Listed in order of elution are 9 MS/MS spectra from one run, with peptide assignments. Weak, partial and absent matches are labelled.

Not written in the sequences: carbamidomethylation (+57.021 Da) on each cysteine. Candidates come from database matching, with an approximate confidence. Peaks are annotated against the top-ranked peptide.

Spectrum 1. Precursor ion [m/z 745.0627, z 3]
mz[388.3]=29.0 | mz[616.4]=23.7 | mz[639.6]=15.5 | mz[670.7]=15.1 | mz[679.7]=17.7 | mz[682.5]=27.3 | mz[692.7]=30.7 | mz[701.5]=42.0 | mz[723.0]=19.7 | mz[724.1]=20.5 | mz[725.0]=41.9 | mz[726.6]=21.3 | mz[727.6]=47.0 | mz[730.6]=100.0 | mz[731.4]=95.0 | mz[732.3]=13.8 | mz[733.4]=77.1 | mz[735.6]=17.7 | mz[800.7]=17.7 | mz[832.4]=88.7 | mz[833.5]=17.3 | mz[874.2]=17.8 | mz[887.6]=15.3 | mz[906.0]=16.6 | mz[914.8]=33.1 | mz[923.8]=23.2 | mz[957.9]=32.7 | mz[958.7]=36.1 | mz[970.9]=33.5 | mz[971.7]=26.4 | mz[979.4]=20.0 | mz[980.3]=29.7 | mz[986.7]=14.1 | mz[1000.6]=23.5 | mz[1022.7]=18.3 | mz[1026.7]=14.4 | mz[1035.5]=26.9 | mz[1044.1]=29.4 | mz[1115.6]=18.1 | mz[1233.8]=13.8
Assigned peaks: 388.3 y3 +IQK; 616.4 y5 +EV; 731.4 y6 +D; 832.4 y7 +T; 979.4 y17(2+); 887.6 b8; 1000.6 b9 +I; 1115.6 b10 +D; 701.5 b12(2+) +DK[+43.0058]; 874.2 b15(2+) +TDE; 923.8 b16(2+) +V; 980.3 b17(2+) +I; 1035.5 b18-NH3(2+) or b18-H2O(2+); 1044.1 b18(2+) or y18-H2O(2+); 732.3 y6 M+1; 833.5 y7 M+1
Top hit: KFPVLNTSIDDK[+43.0058]TDEVIQK (very likely, 90%)

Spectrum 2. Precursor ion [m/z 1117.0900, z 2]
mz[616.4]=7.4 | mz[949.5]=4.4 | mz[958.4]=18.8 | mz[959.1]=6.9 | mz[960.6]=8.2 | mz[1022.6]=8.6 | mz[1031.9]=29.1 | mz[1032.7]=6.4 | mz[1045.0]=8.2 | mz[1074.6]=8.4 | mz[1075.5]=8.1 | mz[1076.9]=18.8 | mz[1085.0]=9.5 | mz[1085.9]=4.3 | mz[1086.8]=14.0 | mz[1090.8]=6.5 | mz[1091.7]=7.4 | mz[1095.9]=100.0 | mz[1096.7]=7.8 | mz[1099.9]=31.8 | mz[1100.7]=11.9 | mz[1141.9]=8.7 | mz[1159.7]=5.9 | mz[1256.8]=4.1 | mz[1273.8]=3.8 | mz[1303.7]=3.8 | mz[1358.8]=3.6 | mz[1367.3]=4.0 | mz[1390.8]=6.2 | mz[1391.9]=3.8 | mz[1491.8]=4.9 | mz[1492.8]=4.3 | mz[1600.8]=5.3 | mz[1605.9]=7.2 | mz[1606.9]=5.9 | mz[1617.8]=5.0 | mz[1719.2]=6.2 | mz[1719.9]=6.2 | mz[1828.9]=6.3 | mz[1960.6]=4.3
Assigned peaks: 616.4 y5; 960.6 y8 +KTD; 1303.7 y11 +IDD; 1390.8 y12 +S; 1491.8 y13 +T; 1605.9 y14 +N; 958.4 y17(2+) +PVL; 1031.9 y18(2+) +F; 1273.8 b11; 1617.8 b14 +KTD; 1022.6 y18-H2O(2+); 1256.8 b11-NH3; 1600.8 b14-NH3; 1828.9 b16-NH3; 1391.9 y12 M+1; 1492.8 y13 M+1; 1606.9 y14 M+1
Top hit: [+43.0058]-KFPVLNTSIDDKTDEVIQK (likely, 70%) or K[+43.0058]FPVLNTSIDDKTDEVIQK (long shot, 20%)
The site of the modification is ambiguous.

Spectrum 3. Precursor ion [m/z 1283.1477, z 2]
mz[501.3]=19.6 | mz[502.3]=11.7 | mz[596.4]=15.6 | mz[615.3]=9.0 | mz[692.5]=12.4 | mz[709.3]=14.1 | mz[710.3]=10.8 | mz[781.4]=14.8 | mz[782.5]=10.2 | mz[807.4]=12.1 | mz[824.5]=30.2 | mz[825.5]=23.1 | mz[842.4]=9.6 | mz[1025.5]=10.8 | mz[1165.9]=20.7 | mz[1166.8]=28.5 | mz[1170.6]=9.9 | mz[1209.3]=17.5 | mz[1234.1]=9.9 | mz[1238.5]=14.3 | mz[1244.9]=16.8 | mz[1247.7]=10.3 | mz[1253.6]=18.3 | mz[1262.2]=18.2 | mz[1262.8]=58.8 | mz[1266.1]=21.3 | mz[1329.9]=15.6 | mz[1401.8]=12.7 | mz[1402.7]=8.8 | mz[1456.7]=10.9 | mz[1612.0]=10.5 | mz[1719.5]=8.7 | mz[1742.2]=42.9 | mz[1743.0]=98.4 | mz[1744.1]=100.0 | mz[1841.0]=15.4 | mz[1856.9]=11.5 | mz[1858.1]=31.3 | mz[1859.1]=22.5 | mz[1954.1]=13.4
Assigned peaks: 501.3 y4; 842.4 y7 +DLL; 1165.9 y10 +PII; 1456.7 y12 +QY; 1742.2 y15 +PST; 1856.9 y16 +D; 596.4 b6; 709.3 b7 +I; 824.5 b8 +D
Top hit: [+43.0058]-GAHSAEIDPSTQYPIIDLLPEQK (long shot, 30%)

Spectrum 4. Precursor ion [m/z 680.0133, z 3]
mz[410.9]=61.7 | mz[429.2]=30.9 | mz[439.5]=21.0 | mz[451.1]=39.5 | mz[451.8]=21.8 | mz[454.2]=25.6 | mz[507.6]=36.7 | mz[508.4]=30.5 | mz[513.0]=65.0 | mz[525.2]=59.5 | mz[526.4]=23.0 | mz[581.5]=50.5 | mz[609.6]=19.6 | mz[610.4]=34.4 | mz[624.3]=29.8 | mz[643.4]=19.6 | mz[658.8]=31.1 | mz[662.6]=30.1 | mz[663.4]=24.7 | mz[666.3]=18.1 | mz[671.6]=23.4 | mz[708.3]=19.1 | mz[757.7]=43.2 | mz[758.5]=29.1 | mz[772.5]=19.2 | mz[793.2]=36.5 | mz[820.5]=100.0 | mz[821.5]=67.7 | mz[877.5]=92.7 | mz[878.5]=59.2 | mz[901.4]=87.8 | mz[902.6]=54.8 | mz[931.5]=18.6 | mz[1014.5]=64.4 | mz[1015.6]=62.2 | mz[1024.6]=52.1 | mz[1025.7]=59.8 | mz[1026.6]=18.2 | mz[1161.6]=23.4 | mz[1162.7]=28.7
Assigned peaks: 454.2 y3 +FCK; 525.2 y4 +A; 624.3 y5 +V; 820.5 y7 +PV; 410.9 y7(2+); 877.5 y8 +G; 439.5 y8(2+); 1024.6 y9 +F; 513.0 y9(2+); 643.4 b5; 772.5 b6 +E; 901.4 b7 +E; 1014.5 b8 +I; 507.6 b8(2+); 1161.6 b9 +F; 581.5 b9(2+); 609.6 b10(2+) +G; 658.8 b11(2+) +P; 708.3 b12(2+) +V; 757.7 b13(2+) +V; 793.2 b14(2+) +A; 821.5 y7 M+1; 878.5 y8 M+1; 902.6 b7 M+1
Top hit: [+43.0058]-ARLMQEEIFGPVVAFCK (likely, 65%)

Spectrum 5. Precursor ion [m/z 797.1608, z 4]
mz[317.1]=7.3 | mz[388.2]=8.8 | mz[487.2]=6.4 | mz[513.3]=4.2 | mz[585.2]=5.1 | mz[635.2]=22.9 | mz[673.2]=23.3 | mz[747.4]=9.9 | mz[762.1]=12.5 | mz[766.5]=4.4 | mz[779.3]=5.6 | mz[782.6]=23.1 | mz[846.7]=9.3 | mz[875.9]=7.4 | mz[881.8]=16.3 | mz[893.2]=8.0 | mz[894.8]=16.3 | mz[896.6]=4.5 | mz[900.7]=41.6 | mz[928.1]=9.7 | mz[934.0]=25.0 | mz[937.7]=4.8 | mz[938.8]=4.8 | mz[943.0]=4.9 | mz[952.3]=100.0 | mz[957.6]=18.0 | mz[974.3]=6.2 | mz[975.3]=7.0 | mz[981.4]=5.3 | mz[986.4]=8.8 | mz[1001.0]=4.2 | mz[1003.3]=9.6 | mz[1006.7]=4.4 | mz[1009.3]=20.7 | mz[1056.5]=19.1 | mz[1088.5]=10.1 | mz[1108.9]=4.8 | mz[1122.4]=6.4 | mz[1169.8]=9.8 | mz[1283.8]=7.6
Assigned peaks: 782.6 y14(2+); 952.3 y17(2+) +PEI; 635.2 y17(3+); 1009.3 y18(2+) +N; 673.2 y18(3+); 881.8 y24(3+); 900.7 y25(3+) +G; 957.6 y27(3+) +AV; 317.1 b3 +[+43.0058]-AMA; 388.2 b4 +A; 487.2 b5 +V; 1056.5 b11; 1169.8 b12 +I; 1283.8 b13 +N
Top hit: [+43.0058]-AMAAVGGDPDKINPEIPVDLVIDHSVQVDK (long shot, 35%)

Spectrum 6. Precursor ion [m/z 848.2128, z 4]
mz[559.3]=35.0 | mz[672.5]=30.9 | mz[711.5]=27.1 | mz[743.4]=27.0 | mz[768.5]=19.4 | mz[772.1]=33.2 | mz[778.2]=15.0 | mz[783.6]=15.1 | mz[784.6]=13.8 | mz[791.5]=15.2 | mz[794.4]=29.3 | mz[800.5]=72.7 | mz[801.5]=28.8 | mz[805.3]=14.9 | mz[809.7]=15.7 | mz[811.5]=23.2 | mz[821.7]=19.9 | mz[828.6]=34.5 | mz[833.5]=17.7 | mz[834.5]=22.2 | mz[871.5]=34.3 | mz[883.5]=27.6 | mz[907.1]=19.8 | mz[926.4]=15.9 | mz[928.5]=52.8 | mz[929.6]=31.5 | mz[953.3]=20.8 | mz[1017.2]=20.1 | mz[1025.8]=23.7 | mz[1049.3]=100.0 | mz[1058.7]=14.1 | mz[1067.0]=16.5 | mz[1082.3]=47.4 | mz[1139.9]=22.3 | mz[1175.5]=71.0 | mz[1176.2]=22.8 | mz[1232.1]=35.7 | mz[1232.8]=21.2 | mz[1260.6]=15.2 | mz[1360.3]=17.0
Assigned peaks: none made
Top hit: unidentified

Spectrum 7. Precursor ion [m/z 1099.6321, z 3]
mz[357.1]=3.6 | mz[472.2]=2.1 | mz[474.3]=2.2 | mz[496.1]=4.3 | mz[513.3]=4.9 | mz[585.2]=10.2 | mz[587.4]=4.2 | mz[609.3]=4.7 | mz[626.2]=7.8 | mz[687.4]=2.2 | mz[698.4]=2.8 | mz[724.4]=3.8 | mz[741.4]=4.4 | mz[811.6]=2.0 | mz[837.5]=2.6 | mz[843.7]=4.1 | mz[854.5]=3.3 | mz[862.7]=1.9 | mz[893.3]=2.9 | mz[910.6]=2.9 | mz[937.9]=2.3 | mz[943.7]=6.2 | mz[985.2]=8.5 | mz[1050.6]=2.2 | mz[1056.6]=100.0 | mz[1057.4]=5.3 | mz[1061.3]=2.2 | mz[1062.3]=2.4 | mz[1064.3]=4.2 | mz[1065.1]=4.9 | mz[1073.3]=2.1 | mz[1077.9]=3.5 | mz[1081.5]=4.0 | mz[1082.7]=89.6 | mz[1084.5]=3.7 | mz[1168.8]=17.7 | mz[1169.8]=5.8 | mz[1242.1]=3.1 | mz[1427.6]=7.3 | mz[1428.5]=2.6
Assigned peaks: 1168.8 y11; 585.2 y11(2+); 1427.6 y26(2+); 985.2 y27(3+) +V; 1169.8 y11 M+1
Top hit: DIDVPFKPSRVILQDFTGVPAVVDLASLRK with an M+1 precursor (long shot, 25%)

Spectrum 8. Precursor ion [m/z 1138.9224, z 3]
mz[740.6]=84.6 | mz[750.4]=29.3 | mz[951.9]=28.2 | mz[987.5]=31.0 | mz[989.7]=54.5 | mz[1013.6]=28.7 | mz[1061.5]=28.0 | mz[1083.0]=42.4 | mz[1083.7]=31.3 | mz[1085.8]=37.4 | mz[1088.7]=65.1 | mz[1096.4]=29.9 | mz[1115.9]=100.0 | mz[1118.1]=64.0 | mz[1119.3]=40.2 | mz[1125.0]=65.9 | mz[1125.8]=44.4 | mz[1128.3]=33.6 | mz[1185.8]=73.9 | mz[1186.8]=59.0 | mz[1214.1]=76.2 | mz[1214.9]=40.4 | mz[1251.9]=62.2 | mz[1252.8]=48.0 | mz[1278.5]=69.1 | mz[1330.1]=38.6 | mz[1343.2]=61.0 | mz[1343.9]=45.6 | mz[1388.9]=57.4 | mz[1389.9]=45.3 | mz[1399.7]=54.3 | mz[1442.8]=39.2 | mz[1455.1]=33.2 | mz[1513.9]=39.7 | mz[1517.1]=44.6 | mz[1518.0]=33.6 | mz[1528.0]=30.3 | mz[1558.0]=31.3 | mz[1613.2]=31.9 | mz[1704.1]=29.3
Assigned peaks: 989.7 y8; 1088.7 y9 +V; 1251.9 y10 +Y; 1388.9 y11 +H; 1517.1 y12 +Q; 951.9 y16(2+); 1115.9 y20(2+); 740.6 b6; 1013.6 b9 +TAT; 1185.8 b11 +GD; 1442.8 b14 +GSI; 1513.9 b15 +A; 1083.0 b21(2+); 1278.5 b24(2+) +YVE; 1528.0 b28(2+); 1186.8 b11 M+1; 1252.8 y10 M+1; 1389.9 y11 M+1; 1518.0 y12 M+1
Top hit: [+43.0058]-SLRQIVTATGDGSIAAQSVQHYVEELQETLK (long shot, 30%)

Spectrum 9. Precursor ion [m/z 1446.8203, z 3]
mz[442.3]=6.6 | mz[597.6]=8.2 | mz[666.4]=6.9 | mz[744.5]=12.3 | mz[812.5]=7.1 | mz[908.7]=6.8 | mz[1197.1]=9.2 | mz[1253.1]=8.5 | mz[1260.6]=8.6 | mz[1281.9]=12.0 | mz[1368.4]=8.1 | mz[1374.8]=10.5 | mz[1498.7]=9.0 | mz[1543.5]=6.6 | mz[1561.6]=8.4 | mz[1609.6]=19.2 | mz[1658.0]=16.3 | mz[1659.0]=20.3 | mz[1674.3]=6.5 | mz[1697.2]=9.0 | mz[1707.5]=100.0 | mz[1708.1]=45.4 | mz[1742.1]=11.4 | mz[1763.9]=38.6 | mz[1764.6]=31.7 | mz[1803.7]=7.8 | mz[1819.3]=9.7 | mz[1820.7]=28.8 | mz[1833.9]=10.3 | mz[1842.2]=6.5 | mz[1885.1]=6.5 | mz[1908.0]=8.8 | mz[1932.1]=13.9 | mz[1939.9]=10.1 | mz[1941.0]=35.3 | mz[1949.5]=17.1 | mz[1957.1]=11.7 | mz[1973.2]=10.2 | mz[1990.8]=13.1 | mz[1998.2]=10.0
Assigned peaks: 744.5 y7; 1658.0 y16; 1197.1 y23(2+); 1260.6 y24(2+) +Q; 1374.8 y26(2+) +VQ[+0.9840]; 1609.6 y30(2+); 1659.0 y31(2+) +V; 1707.5 y32(2+) +P; 1763.9 y33(2+) +L; 1820.7 y34(2+) +I; 1885.1 y35(2+) +E; 1949.5 y36(2+) +Q; 812.5 b7; 1819.3 b16; 1833.9 b34(2+); 1941.0 b36(2+) +TL; 908.7 b8-NH3; 1697.2 b31-H2O(2+)
Top hit: ITNIQEILPVLEQVVQ[+0.9840]QGKPLLLIAEDVEGEALATLVVNK (toss-up, 45%) or ITNIQEILPVLEQVVQQ[+0.9840]GKPLLLIAEDVEGEALATLVVNK (long shot, 20%) or ITNIQEILPVLEQ[+0.9840]VVQQGKPLLLIAEDVEGEALATLVVNK (long shot, 10%)
The site of the modification is ambiguous.

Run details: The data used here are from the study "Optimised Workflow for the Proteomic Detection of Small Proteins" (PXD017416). Biological source: Bacillus subtilis subsp. subtilis str. 168. Experimental condition: strain: 168 trp+; material: cells; extract: Lys-C digest; method: LTQ Orbitrap Elite, CID. Precursors were fragmented using CID. Expect fragment mass errors of up to 0.5 m/z.